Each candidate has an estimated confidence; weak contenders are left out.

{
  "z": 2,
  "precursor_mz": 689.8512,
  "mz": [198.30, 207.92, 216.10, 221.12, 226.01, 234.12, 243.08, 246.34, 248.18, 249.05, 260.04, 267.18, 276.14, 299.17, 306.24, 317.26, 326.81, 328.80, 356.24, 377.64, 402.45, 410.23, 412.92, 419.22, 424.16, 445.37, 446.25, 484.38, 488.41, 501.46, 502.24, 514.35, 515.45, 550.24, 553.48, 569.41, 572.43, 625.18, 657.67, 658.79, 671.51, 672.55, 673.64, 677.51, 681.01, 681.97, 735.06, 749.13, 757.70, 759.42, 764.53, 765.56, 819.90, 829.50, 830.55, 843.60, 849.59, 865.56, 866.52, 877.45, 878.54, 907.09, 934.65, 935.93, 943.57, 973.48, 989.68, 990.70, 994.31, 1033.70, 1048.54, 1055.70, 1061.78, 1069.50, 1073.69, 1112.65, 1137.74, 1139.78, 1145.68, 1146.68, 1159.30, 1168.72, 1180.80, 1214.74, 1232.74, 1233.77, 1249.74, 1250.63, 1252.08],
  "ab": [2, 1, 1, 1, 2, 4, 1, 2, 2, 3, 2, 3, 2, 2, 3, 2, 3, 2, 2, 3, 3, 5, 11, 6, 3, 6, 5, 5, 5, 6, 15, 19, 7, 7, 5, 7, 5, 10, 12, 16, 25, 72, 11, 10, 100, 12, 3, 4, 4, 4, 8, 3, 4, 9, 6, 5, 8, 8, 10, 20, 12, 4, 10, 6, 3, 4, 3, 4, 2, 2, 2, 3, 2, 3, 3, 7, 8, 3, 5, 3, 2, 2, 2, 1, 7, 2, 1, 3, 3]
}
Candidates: {"(ac)-RLSDYSIGPNSK": "70%"}
Measured neutral mass: 1377.688 Da
Peak labels: y4+ at 445.37, y5+ +G at 502.24, y8+ +YSI at 865.56, b4+ at 514.35, b5+ +Y at 677.51, b6+ +S at 764.53, b7+ +I at 877.45, b8+ +G at 934.65, b10+ +PN at 1145.68, b11+ +S at 1232.74, y5-H2O+ at 484.38, b11-H2O+ at 1214.74, a7+ at 849.59, parent-H2O++ at 681.01, b4+ isotope at 515.45, b6+ isotope at 765.56, b7+ isotope at 878.54, b10+ isotope at 1146.68, b11+ isotope at 1233.77

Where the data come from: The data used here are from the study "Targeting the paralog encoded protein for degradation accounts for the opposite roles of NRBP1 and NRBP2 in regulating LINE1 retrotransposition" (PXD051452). Derived from Homo sapiens. Recorded for this sample: strain: MCF-7; material: cells; extract: immunoprecipitate, in-gel trypsin digest. Enzymatic digestion was performed using trypsin. Low-resolution MS/MS; allow 0.5 m/z on fragment masses.